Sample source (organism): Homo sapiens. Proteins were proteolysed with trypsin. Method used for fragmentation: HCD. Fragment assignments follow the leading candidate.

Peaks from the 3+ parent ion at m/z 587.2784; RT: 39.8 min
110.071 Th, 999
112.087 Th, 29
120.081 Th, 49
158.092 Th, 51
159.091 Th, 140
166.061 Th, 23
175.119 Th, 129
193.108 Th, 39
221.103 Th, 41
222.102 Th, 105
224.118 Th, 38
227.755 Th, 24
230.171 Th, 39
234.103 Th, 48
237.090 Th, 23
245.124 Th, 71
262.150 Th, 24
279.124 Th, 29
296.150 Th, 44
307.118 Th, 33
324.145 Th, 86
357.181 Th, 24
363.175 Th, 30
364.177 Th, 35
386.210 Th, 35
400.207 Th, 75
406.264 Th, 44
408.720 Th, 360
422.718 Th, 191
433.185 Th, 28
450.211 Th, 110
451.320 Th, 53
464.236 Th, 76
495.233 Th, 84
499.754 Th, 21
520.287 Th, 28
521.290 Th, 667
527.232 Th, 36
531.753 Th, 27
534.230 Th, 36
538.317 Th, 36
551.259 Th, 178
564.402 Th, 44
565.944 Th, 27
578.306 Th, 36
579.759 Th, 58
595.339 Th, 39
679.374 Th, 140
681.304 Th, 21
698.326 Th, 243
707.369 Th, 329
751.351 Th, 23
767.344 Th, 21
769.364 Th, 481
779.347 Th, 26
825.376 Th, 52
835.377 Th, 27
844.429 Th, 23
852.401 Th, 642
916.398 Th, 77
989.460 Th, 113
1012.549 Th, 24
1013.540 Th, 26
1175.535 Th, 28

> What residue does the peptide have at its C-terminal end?
R, arginine.

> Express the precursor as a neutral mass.
The calculation (m/z − 1.00728) × 3 returns 1758.813 Da.

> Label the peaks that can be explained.
- 175.119: y1 +R
- 262.150: y2 +S
- 450.211: y4 +GM
- 551.259: y5 +T
- 698.326: y6 +F
- 769.364: y7 +A
- 916.398: y8 +M[Oxidation]
- 527.232: y9²⁺ +H
- 406.264: b1 +[TMTpro]-T
- 521.290: b2 +D
- 707.369: b3 +W
- 844.429: b4 +H
- 422.718: b4²⁺
- 531.753: b6²⁺ +M[Oxidation]A
- 158.092: y1-NH3
- 245.124: y2-NH3
- 433.185: y4-NH3
- 534.230: y5-NH3
- 681.304: y6-NH3
- 751.351: y7-H2O
- 852.401: y8-CH4SO
- 989.460: y9-CH4SO
- 495.233: y9-CH4SO²⁺
- 1175.535: y10-CH4SO
- 679.374: a3
- 565.944: precursor-CH4SO³⁺
- 296.150: internal WH-CO
- 324.145: internal WH
- 110.071: H immonium
- 112.087: R-NH3 immonium
- 120.081: F immonium
- 159.091: W immonium

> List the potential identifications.
[TMTpro]-TDWHM[Oxidation]AFTGMSR
Estimated confidence: 99%

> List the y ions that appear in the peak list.
y1, y2, y4, y5, y6, y7, y8 and y9.